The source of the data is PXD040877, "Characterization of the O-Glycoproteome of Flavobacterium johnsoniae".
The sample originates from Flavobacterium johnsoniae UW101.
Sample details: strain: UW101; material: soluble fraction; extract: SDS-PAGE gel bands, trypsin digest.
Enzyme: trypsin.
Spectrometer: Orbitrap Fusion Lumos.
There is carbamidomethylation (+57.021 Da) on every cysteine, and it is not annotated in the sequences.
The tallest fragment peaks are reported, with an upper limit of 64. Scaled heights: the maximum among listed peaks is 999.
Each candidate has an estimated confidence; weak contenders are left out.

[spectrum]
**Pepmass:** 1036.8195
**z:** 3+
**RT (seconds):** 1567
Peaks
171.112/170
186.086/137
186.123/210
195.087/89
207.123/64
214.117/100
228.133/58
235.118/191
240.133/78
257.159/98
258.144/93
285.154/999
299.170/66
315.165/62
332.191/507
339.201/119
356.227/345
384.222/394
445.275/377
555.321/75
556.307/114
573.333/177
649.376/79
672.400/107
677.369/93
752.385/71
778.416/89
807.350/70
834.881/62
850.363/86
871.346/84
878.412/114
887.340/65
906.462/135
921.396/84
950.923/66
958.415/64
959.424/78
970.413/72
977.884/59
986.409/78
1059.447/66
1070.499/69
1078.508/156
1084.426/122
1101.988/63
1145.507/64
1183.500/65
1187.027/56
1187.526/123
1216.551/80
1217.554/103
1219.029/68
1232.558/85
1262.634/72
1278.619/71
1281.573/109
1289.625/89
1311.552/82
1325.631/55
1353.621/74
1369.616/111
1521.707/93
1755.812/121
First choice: VANVVGHTM(+15.99)QYHPHGDASIGDAM(+31.99)VQIGQK
Reliability: 80%
Also possible: VANVVGHTMQYH(+15.99)PHGDASIGDAM(+31.99)VQIGQK (10%)
From protein: DNA topoisomerase (ATP-hydrolyzing) (Fjoh_2475, A5FH14)
Position in protein: 112-140
Measured neutral mass: 3107.437 Da
Ion assignments for the leading candidate: 171.112 (b(2)), 186.086 (AN internal), 186.123 (NV-CO internal), 195.087 (GH internal), 207.123 (HP-CO internal), 214.117 (NV internal), 228.133 (VQ internal), 235.118 (HP internal), 257.159 (a(3)), 258.144 (y(2)-NH3), 285.154 (b(3)), 299.170 (QIG internal), 315.165 (y(3)-NH3), 332.191 (y(3)), 356.227 (a(4)), 384.222 (b(4)), 445.275 (y(4)), 556.307 (y(5)-NH3), 573.333 (y(5)), 649.376 (a(7)), 672.400 (y(6)), 677.369 (b(7)), 778.416 (b(8)), 878.412 (y(17) 2+), 906.462 (y(8)), 950.923 (b(18)-NH3 2+), 959.424 (b(18) 2+), 1078.508 (y(10)), 1101.988 (b(21) 2+), 1216.551 (y(22) 2+), 1219.029 (b(23) 2+), 1278.619 (y(12)), 1289.625 (b(12)-CH4SO), 1325.631 (a(12)), 1353.621 (b(12)), 1521.707 (y(15)), 1755.812 (y(17))